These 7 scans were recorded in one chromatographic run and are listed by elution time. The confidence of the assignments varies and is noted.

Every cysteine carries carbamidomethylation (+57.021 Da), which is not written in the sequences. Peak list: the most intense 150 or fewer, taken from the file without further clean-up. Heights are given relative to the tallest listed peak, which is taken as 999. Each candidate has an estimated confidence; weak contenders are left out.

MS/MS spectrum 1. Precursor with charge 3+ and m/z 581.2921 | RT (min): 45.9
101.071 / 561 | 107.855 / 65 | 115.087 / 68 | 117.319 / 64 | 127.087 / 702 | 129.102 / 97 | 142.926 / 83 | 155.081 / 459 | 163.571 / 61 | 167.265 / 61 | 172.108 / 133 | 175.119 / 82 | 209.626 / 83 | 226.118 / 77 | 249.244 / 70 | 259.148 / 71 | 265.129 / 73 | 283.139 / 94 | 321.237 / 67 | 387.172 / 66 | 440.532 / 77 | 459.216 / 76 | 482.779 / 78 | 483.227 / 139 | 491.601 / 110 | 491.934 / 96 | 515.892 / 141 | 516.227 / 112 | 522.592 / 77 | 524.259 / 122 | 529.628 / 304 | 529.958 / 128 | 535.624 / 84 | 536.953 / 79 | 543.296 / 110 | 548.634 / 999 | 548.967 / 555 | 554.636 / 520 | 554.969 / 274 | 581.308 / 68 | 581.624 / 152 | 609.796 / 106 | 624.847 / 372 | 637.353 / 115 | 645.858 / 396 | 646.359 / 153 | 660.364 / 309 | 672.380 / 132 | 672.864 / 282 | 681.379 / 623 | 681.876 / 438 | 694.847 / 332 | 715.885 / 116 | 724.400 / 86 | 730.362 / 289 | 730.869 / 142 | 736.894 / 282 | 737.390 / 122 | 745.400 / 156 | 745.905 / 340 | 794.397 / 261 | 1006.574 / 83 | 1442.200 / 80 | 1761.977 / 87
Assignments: 548.63 (prec-H3PO4+++), 127.09 (a2), 681.38 (y13-H3PO4++), 101.07 (imm. Q), 548.97 (prec-H3PO4+++ isotope), 155.08 (b2), 681.88 (y13-H3PO4++ isotope), 645.86 (y12-H3PO4++), 694.85 (y12++), 730.36 (y13++), 794.40 (y14++), 745.40 (y14-H3PO4++), 646.36 (y12-H3PO4++ isotope), 730.87 (y13++ isotope), 609.80 (y10++), 283.14 (b3), 175.12 (y1), 226.12 (internal PQ), 265.13 (b3-H2O)
Interpretation: GPQAGLGPRRS[+79.9663]QQGPR
Certainty: 90%

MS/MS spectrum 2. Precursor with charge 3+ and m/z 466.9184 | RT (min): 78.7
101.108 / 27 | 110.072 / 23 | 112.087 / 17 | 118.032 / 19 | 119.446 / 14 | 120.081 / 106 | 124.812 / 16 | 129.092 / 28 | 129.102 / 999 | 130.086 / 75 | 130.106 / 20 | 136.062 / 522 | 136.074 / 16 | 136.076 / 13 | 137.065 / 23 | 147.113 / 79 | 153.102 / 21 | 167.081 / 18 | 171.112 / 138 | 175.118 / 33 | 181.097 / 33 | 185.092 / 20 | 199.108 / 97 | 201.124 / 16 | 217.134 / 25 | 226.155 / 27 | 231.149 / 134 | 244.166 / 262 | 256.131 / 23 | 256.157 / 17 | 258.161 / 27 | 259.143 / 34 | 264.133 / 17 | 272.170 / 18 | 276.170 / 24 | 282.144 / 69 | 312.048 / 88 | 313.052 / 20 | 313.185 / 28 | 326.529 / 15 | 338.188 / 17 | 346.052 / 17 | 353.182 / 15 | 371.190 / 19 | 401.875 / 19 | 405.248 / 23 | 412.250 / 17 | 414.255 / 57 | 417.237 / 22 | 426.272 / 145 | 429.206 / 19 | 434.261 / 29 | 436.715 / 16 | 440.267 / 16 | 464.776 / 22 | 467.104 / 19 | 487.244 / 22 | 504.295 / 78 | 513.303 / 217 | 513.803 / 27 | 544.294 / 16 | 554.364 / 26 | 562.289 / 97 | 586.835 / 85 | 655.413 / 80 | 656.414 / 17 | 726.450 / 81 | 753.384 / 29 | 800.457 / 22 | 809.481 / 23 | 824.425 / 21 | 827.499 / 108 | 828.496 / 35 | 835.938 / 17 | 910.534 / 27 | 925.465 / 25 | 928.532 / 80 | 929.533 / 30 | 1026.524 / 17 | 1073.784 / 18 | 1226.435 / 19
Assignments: 129.10 (y1-H2O), 244.17 (y2), 513.30 (y10-H3PO4++), 426.27 (y4-H3PO4), 827.50 (y8-H3PO4), 120.08 (imm. F), 562.29 (y10++), 586.84 (y11-H3PO4++), 726.45 (y7-H3PO4), 655.41 (y6-H3PO4), 928.53 (y9-H3PO4), 147.11 (y1), 130.09 (y1-NH3), 414.26 (y8-H3PO4++), 828.50 (y8-H3PO4 isotope), 259.14 (b2-NH3), 929.53 (y9-H3PO4 isotope), 753.38 (y6), 434.26 (prec-H3PO4+++), 313.19 (y3-H3PO4), 258.16 (b2-H2O), 101.11 (a1), 513.80 (y10-H3PO4++ isotope), 226.16 (y2-H2O), 554.36 (y5-H3PO4), 925.47 (y8), 276.17 (b2), 464.78 (y9-H3PO4++), 824.43 (y7), 130.11 (y1-H2O isotope), 371.19 (internal PTTA), 1026.52 (y9), 656.41 (y6-H3PO4 isotope)
Interpretation: KFPTTATKIS[+79.9663]PK
Certainty: 99%

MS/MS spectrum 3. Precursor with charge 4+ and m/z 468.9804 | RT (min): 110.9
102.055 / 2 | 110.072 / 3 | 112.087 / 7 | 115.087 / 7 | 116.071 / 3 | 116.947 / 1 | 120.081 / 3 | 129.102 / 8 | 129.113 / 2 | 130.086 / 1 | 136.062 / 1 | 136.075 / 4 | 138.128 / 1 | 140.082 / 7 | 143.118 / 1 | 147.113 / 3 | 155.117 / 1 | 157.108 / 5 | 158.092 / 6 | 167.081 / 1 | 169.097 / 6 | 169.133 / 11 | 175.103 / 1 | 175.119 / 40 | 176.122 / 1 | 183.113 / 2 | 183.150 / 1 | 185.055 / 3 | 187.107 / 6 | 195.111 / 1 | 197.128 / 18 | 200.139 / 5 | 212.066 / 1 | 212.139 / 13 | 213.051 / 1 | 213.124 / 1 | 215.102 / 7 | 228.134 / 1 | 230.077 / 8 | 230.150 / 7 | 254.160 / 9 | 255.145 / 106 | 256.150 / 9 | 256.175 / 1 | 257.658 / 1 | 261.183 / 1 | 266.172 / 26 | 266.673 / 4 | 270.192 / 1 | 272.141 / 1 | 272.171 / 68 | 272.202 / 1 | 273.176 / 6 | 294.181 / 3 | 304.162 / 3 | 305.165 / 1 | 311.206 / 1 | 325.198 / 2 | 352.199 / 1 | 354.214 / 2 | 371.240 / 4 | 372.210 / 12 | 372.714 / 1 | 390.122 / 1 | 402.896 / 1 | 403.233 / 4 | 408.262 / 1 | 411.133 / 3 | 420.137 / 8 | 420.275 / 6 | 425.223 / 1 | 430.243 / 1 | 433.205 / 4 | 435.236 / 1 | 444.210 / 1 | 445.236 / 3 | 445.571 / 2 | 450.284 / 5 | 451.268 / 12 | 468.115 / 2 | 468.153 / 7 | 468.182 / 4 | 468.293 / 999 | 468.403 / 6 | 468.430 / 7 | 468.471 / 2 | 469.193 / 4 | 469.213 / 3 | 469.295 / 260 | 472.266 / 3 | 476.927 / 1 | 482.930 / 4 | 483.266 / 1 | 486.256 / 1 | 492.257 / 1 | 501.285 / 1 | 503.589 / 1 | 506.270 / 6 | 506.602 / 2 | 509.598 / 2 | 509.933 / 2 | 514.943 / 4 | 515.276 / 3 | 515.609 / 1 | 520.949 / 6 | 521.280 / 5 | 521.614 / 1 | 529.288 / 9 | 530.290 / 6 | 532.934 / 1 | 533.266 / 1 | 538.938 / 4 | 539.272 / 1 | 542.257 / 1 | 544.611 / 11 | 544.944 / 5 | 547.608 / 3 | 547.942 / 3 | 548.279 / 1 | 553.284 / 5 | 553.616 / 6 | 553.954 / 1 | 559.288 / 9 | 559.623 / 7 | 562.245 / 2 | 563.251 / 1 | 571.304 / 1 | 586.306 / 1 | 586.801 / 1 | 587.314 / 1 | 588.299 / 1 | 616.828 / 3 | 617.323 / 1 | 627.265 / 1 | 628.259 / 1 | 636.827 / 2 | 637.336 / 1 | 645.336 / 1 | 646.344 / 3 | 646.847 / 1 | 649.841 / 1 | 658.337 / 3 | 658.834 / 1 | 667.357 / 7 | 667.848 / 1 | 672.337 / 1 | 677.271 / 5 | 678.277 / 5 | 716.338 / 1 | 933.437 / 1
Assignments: 175.12 (y1), 266.17 (y4++), 372.21 (y6++), 112.09 (imm. R-NH3), 667.36 (y11-H3PO4++), 215.10 (b2), 158.09 (y1-NH3), 187.11 (a2), 157.11 (y1-H2O), 266.67 (y4++ isotope), 136.08 (imm. Y), 616.83 (y10-H3PO4++), 129.11 (imm. R), 372.71 (y6++ isotope), 444.21 (y10+++), 716.34 (y11++), 176.12 (y1 isotope), 257.66 (y4-NH3++)
Interpretation: VDNLTYRTS[+79.9663]PDSLRR
Certainty: 75%
Alternative assignments: VDNLTYRT[+79.9663]SPDSLRR, probability 10%

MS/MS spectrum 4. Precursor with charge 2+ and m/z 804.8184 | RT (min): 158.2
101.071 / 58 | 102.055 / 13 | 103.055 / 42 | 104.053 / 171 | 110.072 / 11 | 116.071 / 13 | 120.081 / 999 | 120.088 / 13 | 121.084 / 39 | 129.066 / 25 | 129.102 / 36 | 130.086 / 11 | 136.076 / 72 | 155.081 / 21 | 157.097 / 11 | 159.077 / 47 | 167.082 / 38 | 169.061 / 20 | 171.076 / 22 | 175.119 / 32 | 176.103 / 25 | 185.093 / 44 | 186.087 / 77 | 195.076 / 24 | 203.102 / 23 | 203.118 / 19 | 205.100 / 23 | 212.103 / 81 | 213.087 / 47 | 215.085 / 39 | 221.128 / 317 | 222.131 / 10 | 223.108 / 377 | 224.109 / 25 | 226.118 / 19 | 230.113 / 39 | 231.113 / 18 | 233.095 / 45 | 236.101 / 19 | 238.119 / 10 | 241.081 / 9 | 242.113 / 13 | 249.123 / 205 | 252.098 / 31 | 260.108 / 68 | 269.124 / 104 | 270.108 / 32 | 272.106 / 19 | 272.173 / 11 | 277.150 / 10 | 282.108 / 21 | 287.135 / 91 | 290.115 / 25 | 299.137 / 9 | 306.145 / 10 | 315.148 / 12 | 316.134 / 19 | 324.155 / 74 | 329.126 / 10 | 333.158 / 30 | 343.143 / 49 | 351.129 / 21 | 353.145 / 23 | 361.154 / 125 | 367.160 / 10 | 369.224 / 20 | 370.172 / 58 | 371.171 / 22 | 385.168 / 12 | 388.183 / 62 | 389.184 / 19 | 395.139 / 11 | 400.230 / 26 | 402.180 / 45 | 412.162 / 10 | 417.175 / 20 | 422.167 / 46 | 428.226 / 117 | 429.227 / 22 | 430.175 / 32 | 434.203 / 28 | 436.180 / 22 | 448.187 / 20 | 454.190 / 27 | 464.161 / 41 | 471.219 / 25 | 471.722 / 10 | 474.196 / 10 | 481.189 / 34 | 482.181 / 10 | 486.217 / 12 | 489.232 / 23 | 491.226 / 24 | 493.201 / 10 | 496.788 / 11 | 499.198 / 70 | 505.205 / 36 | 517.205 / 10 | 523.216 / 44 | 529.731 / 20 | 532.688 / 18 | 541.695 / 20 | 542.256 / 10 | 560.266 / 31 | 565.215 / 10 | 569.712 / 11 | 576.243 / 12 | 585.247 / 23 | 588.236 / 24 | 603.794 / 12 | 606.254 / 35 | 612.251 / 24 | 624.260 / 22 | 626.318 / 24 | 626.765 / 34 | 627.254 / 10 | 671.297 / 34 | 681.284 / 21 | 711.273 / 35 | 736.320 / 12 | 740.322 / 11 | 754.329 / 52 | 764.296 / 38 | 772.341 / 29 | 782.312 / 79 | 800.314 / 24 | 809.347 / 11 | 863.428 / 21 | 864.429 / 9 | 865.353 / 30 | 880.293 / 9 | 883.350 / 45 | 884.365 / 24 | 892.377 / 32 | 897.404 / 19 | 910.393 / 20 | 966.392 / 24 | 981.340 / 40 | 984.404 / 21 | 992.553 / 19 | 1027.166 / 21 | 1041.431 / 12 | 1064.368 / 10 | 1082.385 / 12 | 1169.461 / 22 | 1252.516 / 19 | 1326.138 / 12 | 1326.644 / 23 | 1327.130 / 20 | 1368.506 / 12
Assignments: 120.08 (imm. F), 223.11 (y2), 104.05 (imm. M), 361.15 (b4), 269.12 (internal TGQ-H2O), 287.14 (internal TGQ), 324.16 (y3), 260.11 (b3), 388.18 (internal TTGQ), 101.07 (a2), 343.14 (b4-H2O), 981.34 (b10-H2O), 121.08 (imm. F isotope), 430.18 (b5-H2O), 333.16 (a4), 434.20 (y4-H2O), 224.11 (y2 isotope), 290.12 (internal GMT), 129.07 (b2), 491.23 (y5-H2O), 448.19 (b5), 272.11 (internal GMT-H2O), 389.18 (internal TTGQ isotope), 1368.51 (b14-H2O), 486.22 (internal PDATT), 1082.39 (b11-H2O), 306.15 (y3-H2O), 517.21 (b6-H3PO4), 880.29 (b9-H2O)
Interpretation: AGMTSS[+79.9663]PDATTGQTFG
Certainty: 80%
Alternative assignments: AGMTSSPDAT[+79.9663]TGQTFG, probability 15%

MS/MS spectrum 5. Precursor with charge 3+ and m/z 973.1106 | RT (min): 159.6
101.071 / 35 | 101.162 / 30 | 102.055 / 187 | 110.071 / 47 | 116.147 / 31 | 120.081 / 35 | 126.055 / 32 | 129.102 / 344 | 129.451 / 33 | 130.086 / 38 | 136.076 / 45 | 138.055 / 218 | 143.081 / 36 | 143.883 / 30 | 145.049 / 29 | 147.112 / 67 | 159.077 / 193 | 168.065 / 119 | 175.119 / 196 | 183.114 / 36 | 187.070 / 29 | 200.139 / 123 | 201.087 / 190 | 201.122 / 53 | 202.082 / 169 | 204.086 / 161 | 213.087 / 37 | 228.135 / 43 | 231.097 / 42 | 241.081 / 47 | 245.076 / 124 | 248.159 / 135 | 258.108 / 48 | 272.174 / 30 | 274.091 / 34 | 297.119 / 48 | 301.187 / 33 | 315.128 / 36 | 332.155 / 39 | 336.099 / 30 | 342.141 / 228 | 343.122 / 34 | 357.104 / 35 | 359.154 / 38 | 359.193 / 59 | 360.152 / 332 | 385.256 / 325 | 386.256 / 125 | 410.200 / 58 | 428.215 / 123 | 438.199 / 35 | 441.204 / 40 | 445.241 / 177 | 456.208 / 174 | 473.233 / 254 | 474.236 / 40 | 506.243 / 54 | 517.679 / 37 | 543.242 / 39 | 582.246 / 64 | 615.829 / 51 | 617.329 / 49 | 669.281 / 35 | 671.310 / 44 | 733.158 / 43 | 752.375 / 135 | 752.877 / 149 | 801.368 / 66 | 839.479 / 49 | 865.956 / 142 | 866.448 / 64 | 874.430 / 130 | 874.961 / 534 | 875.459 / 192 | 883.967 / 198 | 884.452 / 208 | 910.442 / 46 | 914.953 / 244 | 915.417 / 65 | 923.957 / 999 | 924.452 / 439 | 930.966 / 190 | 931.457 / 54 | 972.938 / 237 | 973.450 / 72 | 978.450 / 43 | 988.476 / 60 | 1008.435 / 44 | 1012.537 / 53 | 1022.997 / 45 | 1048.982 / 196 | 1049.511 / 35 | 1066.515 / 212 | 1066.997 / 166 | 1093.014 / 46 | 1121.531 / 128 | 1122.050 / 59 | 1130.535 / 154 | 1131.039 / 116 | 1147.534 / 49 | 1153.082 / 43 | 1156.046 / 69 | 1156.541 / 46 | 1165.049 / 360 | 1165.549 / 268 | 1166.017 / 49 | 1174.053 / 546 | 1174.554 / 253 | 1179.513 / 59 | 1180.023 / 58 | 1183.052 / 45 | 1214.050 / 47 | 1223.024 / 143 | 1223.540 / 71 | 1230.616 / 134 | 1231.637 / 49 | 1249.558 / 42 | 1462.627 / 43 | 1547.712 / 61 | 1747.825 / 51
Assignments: 1174.05 (y21-H3PO4++), 129.10 (y1-H2O), 360.15 (b4), 473.23 (b5), 1174.55 (y21-H3PO4++ isotope), 342.14 (b4-H2O), 1066.52 (y18-H3PO4++), 884.45 (y7), 159.08 (b2), 930.97 (y15++), 102.06 (imm. E), 445.24 (a5), 456.21 (b5-NH3), 1130.54 (y20-H3PO4++), 1223.02 (y21++), 248.16 (y2), 1230.62 (y22-H3PO4++), 874.43 (y14++), 1131.04 (y20-H3PO4++ isotope), 147.11 (y1), 1547.71 (y12), 988.48 (y16++), 1179.51 (y20++), 359.19 (y3-H2O), 1180.02 (y20++ isotope), 506.24 (y4), 1012.54 (y8), 1747.83 (y14), 110.07 (imm. H), 1214.05 (y21-H2O++), 1023.00 (y17-H3PO4++), 136.08 (imm. Y), 671.31 (b8-NH3), 1008.44 (b19-H2O++), 474.24 (b5 isotope), 332.16 (a4), 543.24 (b6-NH3), 130.09 (y1-NH3), 101.07 (imm. Q), 343.12 (b4-NH3)
Interpretation: TGSNISGASS[+79.9663]DISLDEQYKHQLEETK
Certainty: 85%
Alternative assignments: TGSNISGAS[+79.9663]SDISLDEQYKHQLEETK, probability 15%

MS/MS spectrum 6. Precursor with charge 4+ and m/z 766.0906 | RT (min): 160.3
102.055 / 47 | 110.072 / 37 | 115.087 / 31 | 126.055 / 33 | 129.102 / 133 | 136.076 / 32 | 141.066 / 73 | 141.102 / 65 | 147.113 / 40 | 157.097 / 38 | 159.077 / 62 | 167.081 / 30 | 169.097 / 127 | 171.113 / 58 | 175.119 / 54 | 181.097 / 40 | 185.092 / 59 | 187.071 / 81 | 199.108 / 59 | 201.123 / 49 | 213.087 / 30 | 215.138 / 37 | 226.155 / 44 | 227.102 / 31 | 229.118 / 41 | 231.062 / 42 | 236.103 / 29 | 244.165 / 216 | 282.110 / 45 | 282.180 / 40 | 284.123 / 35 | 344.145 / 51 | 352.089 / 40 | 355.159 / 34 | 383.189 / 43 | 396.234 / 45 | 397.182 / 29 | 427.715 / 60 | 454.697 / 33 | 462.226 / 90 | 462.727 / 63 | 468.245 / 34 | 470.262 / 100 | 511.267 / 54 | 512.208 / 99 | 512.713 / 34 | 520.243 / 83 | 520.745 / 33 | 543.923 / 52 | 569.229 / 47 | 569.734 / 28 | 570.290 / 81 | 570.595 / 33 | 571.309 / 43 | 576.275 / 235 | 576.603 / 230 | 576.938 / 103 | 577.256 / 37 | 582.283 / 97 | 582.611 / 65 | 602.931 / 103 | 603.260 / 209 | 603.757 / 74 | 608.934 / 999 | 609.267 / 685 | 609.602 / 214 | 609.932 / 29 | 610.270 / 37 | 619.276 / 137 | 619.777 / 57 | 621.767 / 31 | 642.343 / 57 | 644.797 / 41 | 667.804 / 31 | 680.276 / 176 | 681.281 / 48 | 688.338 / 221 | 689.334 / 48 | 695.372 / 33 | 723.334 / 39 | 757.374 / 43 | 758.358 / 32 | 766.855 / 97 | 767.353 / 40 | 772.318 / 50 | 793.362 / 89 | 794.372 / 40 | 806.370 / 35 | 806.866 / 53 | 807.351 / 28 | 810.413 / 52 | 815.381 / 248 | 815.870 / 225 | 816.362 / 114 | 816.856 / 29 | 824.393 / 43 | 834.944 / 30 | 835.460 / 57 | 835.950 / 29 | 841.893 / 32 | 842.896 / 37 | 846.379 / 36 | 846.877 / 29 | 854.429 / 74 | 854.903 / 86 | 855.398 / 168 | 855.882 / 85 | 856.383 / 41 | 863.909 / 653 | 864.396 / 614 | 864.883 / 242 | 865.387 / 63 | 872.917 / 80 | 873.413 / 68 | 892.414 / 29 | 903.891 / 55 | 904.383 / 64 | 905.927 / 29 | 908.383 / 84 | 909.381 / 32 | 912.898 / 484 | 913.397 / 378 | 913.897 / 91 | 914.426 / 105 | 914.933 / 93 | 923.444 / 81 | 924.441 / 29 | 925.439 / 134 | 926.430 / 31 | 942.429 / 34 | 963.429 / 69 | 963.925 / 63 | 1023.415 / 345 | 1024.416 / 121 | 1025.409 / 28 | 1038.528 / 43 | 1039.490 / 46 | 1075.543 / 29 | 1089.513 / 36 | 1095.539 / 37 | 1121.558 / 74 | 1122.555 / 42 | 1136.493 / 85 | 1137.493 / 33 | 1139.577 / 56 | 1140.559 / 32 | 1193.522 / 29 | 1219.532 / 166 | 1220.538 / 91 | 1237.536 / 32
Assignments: 608.93 (y18+++), 609.27 (y18+++ isotope), 863.91 (y18-H3PO4++), 912.90 (y18++), 913.40 (y18++ isotope), 1023.42 (b9), 815.38 (y17-H3PO4++), 688.34 (y7), 609.60 (y18+++ 2nd isotope), 680.28 (b6), 1219.53 (b11-H2O), 619.28 (b11++), 925.44 (b9-H3PO4), 1024.42 (b9 isotope), 914.43 (y19-H3PO4++), 512.21 (b9++), 914.93 (y19-H3PO4++ isotope), 1220.54 (b11-H2O isotope), 913.90 (y18++ 2nd isotope), 793.36 (b7), 1136.49 (b10), 908.38 (b8), 187.07 (internal DA), 570.29 (b11-H3PO4++), 963.43 (y19++), 963.93 (y19++ isotope), 159.08 (internal DA-CO), 199.11 (internal TP), 185.09 (internal PS), 171.11 (internal TP-CO), 619.78 (b11++ isotope), 1139.58 (b11-H3PO4), 903.89 (y18-H2O++), 175.12 (y1), 511.27 (b5-H3PO4), 810.41 (b8-H3PO4), 344.15 (internal LDD), 201.12 (internal LD-CO), 681.28 (b6 isotope), 102.06 (imm. E), 396.23 (b4-H3PO4), 383.19 (internal TPPS), 1038.53 (b10-H3PO4), 231.06 (internal DD), 229.12 (internal LD), 794.37 (b7 isotope), 181.10 (internal TP-H2O), 723.33 (y15-H3PO4++), 157.10 (internal PS-CO), 215.14 (internal LT), 512.71 (b9++ isotope), 1137.49 (b10 isotope), 454.70 (b8++), 909.38 (b8 isotope), 1237.54 (b11), 621.77 (y12++), 667.80 (b12++), 167.08 (internal PS-H2O), 397.18 (b7++), 609.93 (y18+++ 3rd isotope)
Interpretation: ARS[+79.9663]VDALDDLTPPSTAESGSRS[+79.9663]PTSNGGR
Certainty: 50%
Alternative assignments: ARS[+79.9663]VDALDDLTPPSTAES[+79.9663]GSRSPTSNGGR, probability 20%; ARS[+79.9663]VDALDDLTPPSTAESGS[+79.9663]RSPTSNGGR, probability 10%; ARS[+79.9663]VDALDDLTPPST[+79.9663]AESGSRSPTSNGGR, probability 10%

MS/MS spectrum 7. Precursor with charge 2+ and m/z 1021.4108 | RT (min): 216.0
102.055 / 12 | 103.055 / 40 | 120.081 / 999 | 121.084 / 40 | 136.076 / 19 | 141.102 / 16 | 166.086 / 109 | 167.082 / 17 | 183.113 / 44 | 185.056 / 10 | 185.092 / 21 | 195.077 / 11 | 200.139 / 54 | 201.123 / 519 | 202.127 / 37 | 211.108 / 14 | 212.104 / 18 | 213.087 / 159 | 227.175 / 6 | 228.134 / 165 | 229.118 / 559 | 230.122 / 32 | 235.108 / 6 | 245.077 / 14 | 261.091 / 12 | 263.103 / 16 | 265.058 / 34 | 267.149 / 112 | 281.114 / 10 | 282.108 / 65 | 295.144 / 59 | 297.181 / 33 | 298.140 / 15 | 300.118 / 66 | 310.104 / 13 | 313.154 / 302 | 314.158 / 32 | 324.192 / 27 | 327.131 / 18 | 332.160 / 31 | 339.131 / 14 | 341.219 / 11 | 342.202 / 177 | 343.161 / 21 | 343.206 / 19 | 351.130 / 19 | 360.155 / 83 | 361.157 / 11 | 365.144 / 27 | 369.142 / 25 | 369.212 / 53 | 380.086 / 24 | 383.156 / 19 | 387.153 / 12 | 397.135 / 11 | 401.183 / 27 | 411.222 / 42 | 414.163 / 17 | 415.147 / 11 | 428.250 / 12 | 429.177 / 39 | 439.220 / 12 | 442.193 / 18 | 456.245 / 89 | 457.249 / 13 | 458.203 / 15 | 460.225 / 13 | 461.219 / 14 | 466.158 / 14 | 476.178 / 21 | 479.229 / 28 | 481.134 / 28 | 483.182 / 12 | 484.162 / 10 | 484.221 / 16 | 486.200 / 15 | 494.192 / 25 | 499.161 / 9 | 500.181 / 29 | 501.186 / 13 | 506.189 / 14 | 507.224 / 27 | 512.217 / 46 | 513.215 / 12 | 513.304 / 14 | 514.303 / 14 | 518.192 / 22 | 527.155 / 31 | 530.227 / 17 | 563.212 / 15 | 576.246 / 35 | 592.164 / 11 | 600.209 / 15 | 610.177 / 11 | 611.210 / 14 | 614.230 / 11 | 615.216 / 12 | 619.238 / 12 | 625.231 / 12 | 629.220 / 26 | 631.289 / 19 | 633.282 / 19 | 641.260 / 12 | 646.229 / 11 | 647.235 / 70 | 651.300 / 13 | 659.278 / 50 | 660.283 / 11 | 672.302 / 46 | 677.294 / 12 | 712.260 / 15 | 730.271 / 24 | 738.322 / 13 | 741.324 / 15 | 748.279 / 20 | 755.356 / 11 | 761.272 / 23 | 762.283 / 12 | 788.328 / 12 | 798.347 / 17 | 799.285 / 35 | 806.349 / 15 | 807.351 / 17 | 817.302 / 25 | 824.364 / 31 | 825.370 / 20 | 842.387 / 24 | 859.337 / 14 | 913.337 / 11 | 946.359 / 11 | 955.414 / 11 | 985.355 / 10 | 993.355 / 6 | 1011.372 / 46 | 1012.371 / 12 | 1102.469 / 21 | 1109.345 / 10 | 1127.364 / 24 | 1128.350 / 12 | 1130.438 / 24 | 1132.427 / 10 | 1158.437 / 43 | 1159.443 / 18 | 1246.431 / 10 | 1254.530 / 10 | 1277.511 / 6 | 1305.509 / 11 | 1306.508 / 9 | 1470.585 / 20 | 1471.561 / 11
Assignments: 120.08 (imm. F), 229.12 (b2), 201.12 (a2), 313.15 (y2), 342.20 (b3), 228.13 (internal LN), 213.09 (internal PD), 166.09 (y1), 456.25 (b4), 360.16 (internal PDF), 647.24 (internal PDSSME), 300.12 (internal PDS), 282.11 (internal PDS-H2O), 295.14 (y2-H2O), 200.14 (internal LN-CO), 672.30 (y5), 121.08 (imm. F isotope), 202.13 (a2 isotope), 265.06 (internal S[+79.9663]P), 230.12 (b2 isotope), 314.16 (y2 isotope), 527.16 (internal S[+79.9663]PDF), 481.13 (internal TS[+79.9663]PD), 507.22 (internal PDFF), 324.19 (b3-H2O), 380.09 (internal S[+79.9663]PD), 842.39 (b8), 518.19 (internal PDSSM), 185.09 (internal PD-CO), 1102.47 (b10), 343.21 (b3 isotope), 212.10 (internal NP), 327.13 (internal NPD), 414.16 (internal NPDS), 263.10 (internal DF), 741.32 (y6-H3PO4), 211.11 (b2-H2O), 651.30 (b6-NH3), 460.23 (y3), 457.25 (b4 isotope), 102.06 (imm. E), 261.09 (internal ME), 428.25 (a4), 439.22 (b4-NH3), 387.15 (internal PDSS), 361.16 (internal PDF isotope), 341.22 (internal ILN), 955.41 (b9-H2O), 755.36 (b7), 235.11 (internal DF-CO), 227.18 (internal IL)
Interpretation: DILNPDSSMETS[+79.9663]PDFFF
Certainty: 90%
Alternative assignments: DILNPDSSMET[+79.9663]SPDFFF, probability 10%

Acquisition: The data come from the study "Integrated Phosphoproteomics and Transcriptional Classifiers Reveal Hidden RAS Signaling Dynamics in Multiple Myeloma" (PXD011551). The biological material was derived from Homo sapiens. Cells lysed in guanidine HCl, trypsin digested, desalted on C18, phosphopeptides enriched by Fe3+-IMAC; nanoLC 3.5 h gradient on C18, Q Exactive Plus, data-dependent HCD, label-free. Recorded for this sample: health: multiple myeloma; strain: AMO-1; extract: phosphopeptide enrichment (Fe3+-IMAC). The proteins had been digested by trypsin. Peptides were fragmented with HCD and the spectra were recorded on Q Exactive Plus.